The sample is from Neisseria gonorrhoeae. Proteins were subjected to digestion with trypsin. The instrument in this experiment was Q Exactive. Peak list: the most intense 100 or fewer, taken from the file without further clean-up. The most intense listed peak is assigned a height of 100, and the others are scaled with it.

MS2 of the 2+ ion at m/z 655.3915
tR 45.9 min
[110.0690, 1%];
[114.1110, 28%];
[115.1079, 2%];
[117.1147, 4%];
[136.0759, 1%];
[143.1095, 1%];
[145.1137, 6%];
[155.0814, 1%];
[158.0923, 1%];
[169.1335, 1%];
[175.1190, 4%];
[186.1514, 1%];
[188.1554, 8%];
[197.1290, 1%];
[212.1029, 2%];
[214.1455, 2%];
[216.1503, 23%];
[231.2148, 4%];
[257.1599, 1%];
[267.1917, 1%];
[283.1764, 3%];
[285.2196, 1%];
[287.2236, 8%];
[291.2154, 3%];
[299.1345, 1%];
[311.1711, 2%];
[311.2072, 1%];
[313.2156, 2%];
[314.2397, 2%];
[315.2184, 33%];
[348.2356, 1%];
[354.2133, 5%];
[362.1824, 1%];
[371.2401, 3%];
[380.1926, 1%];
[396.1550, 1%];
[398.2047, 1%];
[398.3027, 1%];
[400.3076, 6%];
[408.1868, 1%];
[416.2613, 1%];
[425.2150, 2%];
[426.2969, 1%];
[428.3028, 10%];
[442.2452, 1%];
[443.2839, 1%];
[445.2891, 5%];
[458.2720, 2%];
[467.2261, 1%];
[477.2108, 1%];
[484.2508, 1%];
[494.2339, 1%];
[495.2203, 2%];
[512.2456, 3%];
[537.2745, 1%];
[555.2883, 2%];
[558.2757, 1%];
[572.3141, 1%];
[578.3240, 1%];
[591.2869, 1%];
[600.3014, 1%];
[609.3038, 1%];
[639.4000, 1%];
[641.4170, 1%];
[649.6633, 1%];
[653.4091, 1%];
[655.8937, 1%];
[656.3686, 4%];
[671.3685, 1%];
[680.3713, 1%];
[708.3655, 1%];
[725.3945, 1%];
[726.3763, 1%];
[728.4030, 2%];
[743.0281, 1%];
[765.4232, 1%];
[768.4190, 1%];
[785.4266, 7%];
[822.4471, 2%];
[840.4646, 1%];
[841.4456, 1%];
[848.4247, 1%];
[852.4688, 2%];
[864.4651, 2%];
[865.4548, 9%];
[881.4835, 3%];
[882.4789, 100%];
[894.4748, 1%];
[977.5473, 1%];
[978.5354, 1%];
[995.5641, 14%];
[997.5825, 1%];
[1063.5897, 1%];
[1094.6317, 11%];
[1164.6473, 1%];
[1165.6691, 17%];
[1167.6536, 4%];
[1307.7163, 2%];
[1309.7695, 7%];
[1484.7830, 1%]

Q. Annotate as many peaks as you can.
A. y1 175.1190 | y3 371.2401 | y4 458.2720 | y5 572.3141 | y7 728.4030 | y8 785.4266 | y9 882.4789 | y10 995.5641 | y11 1094.6317 | b2 315.2184 | b3 428.3028 | b6 639.4000 | y1-NH3 158.0923 | y2-NH3 257.1599 | y3-NH3 354.2133 | y5-NH3 555.2883 | y9-H2O 864.4651 | y9-NH3 865.4548 | y10-H2O 977.5473 | y10-NH3 978.5354 | a2 287.2236 | a3 400.3076 | precursor 1309.7695 | internal PG 155.0814 | internal PV-CO 169.1335 | internal PV 197.1290 | internal PGG 212.1029 | internal NSP 299.1345 | internal PGGV 311.1711 | internal VNSP 398.2047 | internal PGGVN 425.2150 | internal PGGVNS 512.2456 | reporter ion 114.1110 | reporter ion 115.1079 | reporter ion 117.1147

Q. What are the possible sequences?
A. [iTRAQ4plex]-AVIPGGVNSPVR
Match confidence: 99%
Alternative assignments: none in contention

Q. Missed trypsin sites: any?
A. None present.

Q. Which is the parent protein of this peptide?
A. Glutamate-1-semialdehyde 2,1-aminomutase (hemL, A0AB74E9C8), residues 13 to 24.

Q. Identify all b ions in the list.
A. b2, b3 and b6.

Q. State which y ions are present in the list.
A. y1, y3, y4, y5, y7, y8, y9, y10 and y11.